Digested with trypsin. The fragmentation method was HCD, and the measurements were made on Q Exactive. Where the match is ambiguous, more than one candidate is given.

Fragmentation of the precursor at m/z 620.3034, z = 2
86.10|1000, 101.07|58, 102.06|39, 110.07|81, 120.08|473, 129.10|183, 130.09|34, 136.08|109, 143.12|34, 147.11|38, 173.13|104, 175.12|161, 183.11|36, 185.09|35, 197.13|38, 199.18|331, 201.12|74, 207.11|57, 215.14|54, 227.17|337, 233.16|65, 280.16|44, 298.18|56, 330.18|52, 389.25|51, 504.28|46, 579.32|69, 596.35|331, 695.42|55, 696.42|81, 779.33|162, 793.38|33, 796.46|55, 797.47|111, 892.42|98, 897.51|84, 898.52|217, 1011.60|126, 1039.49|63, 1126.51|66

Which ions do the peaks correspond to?
immonium L/I 86.10, immonium F 120.08, y6 779.33, y1 175.12, a2 173.13, y7 892.42, b2 201.12, y9 1126.51, y8 1039.49, LT internal 215.14, b3-H2O 330.18, y3 389.25, y4 504.28, LT-H2O internal 197.13, b2-H2O 183.11

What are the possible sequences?
ISFLC(cam)DDLTR
Confidence in the match: almost certain
Other contenders: none

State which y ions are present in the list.
y1, y3, y4, y6, y7, y8 and y9.